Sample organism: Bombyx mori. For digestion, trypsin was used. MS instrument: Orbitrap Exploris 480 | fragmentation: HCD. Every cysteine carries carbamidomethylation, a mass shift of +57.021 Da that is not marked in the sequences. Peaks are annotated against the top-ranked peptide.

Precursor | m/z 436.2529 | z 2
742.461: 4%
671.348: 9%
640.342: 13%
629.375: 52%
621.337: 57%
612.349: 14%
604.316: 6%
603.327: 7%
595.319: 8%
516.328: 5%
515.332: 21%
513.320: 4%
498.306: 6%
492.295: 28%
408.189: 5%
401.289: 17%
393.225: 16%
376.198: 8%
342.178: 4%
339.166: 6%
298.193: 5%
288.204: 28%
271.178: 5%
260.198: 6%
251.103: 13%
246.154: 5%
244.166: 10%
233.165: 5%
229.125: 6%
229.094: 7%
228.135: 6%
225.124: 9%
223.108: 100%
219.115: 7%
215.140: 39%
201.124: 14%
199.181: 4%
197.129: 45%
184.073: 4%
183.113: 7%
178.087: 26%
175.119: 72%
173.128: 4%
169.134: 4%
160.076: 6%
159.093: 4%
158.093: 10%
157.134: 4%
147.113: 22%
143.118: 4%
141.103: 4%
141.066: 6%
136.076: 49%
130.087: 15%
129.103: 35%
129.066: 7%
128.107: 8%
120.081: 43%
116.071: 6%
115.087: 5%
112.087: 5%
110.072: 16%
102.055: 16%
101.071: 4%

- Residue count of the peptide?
  7 residues in total.

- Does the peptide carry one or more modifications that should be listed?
  Nope.

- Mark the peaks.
  175.119,y1
288.204,y2
401.289,y3
515.332,y4
629.375,y5
742.461,y6
158.093,y1-NH3
271.178,y2-NH3
498.306,y4-NH3
612.349,y5-NH3
225.124,b2-H2O
339.166,b3-H2O
102.055,a1
215.140,a2
342.178,internal-LNN
112.087,imm. R-NH3

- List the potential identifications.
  {"ELNNLIR": "95%", "ELNNIIR": "5%"}

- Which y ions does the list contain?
  y1, y2, y3, y4, y5 and y6.

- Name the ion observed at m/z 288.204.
  Ion: y2. m/z: 288.204. Corresponds to the last 2 residues (IR), charge 1+.

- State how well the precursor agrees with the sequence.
  The m/z calculates to 436.2534, so the error is -1.2 ppm.